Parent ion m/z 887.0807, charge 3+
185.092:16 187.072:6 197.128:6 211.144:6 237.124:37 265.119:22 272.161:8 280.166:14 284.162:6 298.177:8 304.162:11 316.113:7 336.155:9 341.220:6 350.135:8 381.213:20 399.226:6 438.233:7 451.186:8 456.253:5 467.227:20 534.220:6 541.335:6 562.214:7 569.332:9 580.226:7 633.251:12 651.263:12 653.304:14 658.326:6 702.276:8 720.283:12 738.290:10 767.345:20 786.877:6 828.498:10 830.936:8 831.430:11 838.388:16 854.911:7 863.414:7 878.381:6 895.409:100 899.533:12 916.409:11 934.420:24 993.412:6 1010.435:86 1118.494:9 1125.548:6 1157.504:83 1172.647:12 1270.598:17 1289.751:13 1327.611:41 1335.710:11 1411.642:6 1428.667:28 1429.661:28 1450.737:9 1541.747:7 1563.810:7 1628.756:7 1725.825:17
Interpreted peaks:
- 185.092: internal-SP
- 187.072: internal-AD
- 197.128: internal-PV
- 237.124: a(2)
- 265.119: b(2)
- 272.161: internal-ITG
- 280.166: internal-PSI-H2O
- 284.162: internal-SPV
- 298.177: internal-PSI
- 304.162: y(2)
- 316.113: internal-ADE
- 336.155: b(3)
- 350.135: internal-YAD
- 381.213: internal-SPVP
- 399.226: internal-PSIT
- 451.186: b(4)
- 467.227: y(3)
- 562.214: b(5)-H2O
- 569.332: internal-PSITGL
- 580.226: b(5)
- 633.251: b(6)-H2O
- 651.263: b(6)
- 653.304: y(4)
- 720.283: b(7)-H2O
- 738.290: b(7)
- 767.345: y(5)
- 838.388: y(6)
- 854.911: y(15)-NH3²⁺
- 863.414: y(15)²⁺
- 878.381: y(7)-NH3
- 895.409: y(7)
- 916.409: b(9)-H2O
- 934.420: b(9)
- 993.412: y(8)-NH3
- 1010.435: y(8)
- 1118.494: b(11)
- 1157.504: y(9)
- 1270.598: y(10)
- 1327.611: y(11)
- 1411.642: y(12)-NH3
- 1428.667: y(12)
- 1429.661: y(12)+i
- 1541.747: y(13)
- 1628.756: y(14)
- 1725.825: y(15)
Peptide call: TYADEASPVPSITGLFDGANWYER
Conf.: firm, 99%
Elemental formula: C120H171N29O40 | From protein: NADH:ubiquinone oxidoreductase 30kDa subunit domain-containing protein (FUG_LOCUS306178, A0A2H3H451) | Organism: Gibberella zeae | Measured neutral mass: 2658.220 Da | Order not shown by the fragments: T1-Y2, P8-V9, E23-R24
Likely also present: IPLDYSWAQELGLIR [z=2] - b(2) 211.144, y(7) 828.498, y(8) 899.533, y(10) 1172.647, y(11) 1335.710, y(12) 1450.737

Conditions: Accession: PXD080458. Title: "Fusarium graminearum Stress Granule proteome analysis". The sample was sourced from Fusarium graminearum. The sample: extract: stress granule-enriched fraction. Protease used: trypsin. The experiment used Q Exactive as its mass spectrometer.